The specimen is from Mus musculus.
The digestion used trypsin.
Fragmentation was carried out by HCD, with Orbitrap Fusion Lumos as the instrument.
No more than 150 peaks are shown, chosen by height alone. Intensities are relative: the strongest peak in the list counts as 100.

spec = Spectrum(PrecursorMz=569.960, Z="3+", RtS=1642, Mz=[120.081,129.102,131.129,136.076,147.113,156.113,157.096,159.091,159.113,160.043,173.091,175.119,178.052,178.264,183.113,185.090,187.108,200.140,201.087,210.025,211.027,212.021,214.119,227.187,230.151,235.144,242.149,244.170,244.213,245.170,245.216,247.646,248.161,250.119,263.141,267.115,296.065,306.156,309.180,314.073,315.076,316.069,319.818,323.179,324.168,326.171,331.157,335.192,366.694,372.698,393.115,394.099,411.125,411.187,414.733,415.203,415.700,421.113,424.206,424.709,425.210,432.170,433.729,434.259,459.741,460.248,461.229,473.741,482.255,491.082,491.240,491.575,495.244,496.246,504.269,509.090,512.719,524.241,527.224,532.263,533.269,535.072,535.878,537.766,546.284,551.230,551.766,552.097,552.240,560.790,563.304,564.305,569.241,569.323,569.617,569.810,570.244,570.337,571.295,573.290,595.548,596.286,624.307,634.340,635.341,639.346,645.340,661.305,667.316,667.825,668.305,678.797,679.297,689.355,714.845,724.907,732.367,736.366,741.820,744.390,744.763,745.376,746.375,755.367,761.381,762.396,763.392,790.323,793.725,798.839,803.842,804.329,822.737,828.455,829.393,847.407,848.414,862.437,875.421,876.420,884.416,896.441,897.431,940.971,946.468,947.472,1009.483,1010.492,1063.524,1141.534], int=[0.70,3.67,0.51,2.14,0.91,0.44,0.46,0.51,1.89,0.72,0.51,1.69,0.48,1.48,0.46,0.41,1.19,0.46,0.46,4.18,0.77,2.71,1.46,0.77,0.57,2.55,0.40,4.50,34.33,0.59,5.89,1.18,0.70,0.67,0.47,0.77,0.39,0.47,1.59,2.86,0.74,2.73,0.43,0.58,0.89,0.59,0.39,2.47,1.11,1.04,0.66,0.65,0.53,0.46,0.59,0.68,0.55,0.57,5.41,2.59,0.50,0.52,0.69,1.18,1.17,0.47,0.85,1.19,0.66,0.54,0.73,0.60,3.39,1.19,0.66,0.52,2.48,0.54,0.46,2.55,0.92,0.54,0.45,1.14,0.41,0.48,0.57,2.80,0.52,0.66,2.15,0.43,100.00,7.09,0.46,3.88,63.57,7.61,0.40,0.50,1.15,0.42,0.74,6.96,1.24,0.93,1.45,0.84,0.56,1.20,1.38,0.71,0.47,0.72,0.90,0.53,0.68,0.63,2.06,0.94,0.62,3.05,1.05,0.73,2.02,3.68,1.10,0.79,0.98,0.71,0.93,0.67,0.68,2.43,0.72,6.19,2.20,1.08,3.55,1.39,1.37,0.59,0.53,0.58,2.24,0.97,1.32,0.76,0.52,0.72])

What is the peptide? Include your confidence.
#1 SVHHALSDVQAEVSTK | 0.99

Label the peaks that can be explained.
129.102 y1-18 | 147.113 y1 | 159.113 a2 | 187.108 b2 | 230.151 y2-18 | 248.161 y2 | 306.156 b3-18 | 323.179 b6(2+) | 324.168 b3 | 335.192 y3 | 366.694 b7(2+) | 372.698 y7-18(2+) | 415.203 b8-18(2+) | 424.206 b8(2+) | 424.709 b8(2+) M+1 | 425.210 b8(2+) M+2 | 434.259 y4 | 461.229 b4 | 473.741 b9(2+) | 504.269 a5 | 532.263 b5 | 533.269 b5 M+1 | 537.766 b10(2+) | 546.284 y5-17 | 563.304 y5 | 564.305 y5 M+1 | 573.290 b11(2+) | 634.340 y6 | 635.341 y6 M+1 | 645.340 b6 | 744.390 y7-18 | 745.376 y7-17 | 746.375 y7-17 M+1 | 761.381 y14(2+) | 762.396 y7 | 829.393 b8-18 | 847.407 b8 | 848.414 b8 M+1 | 946.468 b9 | 947.472 b9 M+1 | 1063.524 y10

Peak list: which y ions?
y1, y2, y3, y4, y5, y6, y7, y10 and y14.

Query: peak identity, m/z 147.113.
At m/z 147.113: y1, corresponding to the last residue (K), charge 1+.

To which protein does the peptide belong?
Multimerin-2 (Mmrn2, A6H6E2), residues 321 to 336.

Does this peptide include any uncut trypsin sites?
No site was missed.